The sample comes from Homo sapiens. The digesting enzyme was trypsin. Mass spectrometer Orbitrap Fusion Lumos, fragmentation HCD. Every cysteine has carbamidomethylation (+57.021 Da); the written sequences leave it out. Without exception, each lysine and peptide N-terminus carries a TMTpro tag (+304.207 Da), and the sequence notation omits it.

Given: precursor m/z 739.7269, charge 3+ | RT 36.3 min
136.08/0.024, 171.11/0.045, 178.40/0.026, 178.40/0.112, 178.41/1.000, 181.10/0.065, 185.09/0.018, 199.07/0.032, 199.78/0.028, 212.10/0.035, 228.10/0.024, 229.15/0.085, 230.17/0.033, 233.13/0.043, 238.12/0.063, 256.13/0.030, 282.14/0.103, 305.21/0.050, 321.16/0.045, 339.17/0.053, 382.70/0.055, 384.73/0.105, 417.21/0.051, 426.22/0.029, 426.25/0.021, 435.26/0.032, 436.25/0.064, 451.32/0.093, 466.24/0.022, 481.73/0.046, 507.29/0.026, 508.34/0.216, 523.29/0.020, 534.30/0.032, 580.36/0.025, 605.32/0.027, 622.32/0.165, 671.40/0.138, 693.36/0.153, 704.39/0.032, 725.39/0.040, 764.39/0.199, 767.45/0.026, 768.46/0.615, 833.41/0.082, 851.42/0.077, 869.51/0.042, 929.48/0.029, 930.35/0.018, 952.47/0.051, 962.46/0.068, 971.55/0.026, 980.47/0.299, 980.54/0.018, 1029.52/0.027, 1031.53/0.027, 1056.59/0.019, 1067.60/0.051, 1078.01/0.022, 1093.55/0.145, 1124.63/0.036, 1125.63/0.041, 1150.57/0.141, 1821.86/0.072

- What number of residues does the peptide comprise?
  The peptide is 16 residues long.

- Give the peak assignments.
  y_4 at 768.46, b_7 at 980.47, y_2 at 508.34, b_5 at 764.39, b_3 at 622.32, b_4 at 693.36, b_8 at 1093.55, b_9 at 1150.57, y_3 at 671.40, y_4²⁺ at 384.73, y_1 at 451.32, b_6-H2O at 833.41, b_6 at 851.42, b_7-H2O at 962.46, b_1 at 436.25, GPT-H2O internal at 238.12, a_7 at 952.47, y_7 at 1067.60, tag ion at 305.21, LG internal at 171.11, y_5 at 869.51, y_8 iso1 at 1125.63, y_8 at 1124.63, y_5²⁺ at 435.26, y_7²⁺ at 534.30, GPT internal at 256.13, b_2 at 507.29, Y immonium at 136.08, y_5-H2O²⁺ at 426.25

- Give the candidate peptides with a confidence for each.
  MADAASELGPTTPYGK (99%)

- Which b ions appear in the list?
  b1, b2, b3, b4, b5, b6, b7, b8 and b9.

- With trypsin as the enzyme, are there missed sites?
  No missed sites.

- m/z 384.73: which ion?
  That's y_4²⁺ at m/z 384.73, in other words the last 4 residues (PYGK), charge 2+.